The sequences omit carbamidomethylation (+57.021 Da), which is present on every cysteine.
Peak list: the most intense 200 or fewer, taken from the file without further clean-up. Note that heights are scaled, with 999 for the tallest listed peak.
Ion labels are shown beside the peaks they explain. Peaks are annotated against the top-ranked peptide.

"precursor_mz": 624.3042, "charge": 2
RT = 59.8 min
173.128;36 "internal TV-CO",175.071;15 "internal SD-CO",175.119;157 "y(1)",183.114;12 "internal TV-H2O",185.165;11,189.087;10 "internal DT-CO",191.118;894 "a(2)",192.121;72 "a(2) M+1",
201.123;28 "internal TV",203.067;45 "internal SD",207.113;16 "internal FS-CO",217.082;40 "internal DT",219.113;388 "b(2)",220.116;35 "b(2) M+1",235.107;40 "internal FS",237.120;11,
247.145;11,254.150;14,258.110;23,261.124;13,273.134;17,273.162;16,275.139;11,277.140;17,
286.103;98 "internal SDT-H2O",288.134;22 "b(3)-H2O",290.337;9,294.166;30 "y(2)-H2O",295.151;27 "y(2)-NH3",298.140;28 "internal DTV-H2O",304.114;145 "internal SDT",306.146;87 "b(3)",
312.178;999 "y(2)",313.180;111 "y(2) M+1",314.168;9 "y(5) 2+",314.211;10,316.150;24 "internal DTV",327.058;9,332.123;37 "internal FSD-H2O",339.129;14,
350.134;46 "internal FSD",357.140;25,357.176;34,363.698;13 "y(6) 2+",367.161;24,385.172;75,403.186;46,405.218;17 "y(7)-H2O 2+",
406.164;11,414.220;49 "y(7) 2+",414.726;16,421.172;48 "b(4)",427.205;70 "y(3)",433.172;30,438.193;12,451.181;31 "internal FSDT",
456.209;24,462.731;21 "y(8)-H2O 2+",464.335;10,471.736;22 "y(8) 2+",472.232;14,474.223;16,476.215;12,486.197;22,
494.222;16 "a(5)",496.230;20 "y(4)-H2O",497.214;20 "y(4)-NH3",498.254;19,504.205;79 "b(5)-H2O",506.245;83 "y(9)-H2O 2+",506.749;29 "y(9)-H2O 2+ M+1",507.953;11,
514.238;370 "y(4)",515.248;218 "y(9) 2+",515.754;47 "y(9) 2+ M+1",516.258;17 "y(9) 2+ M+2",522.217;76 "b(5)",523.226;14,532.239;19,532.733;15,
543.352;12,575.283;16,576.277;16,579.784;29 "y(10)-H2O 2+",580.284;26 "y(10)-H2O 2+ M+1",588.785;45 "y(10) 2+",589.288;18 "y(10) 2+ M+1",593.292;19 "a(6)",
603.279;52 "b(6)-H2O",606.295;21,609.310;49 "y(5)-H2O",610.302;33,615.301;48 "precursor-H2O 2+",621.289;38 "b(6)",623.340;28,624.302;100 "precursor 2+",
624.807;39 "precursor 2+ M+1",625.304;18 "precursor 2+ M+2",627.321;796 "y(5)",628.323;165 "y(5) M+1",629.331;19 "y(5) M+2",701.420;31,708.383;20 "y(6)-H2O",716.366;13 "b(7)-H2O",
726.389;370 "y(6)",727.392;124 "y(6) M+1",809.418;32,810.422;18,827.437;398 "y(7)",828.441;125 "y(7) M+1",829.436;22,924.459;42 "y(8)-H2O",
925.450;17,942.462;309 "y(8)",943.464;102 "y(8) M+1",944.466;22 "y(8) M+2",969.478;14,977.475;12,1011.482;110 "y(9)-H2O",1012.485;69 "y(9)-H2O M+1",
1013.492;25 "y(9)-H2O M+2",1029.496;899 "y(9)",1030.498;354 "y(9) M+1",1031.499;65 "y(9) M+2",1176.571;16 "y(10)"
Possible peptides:
#1 AFSDTVLSDHR (prob. 99%)
PTMs: none | Formula: C53H82N16O19 | Theoretical neutral mass: 1246.5942 Da | Precursor error: -0.3 ppm | Taxon: Aquifex aeolicus | Residues whose order the peaks leave open: none

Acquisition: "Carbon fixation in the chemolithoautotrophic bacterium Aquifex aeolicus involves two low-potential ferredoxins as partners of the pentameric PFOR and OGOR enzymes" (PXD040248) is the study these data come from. Derived from Aquifex aeolicus. Experimental condition: strain: VF5; material: cells; medium: SME mineral medium with thiosulfate under H2/CO2; time: late exponential phase; extract: total protein extract (5% SDS), S-Trap digestion. Cleavage enzyme: trypsin. Mass spectrometer Q Exactive, fragmentation HCD.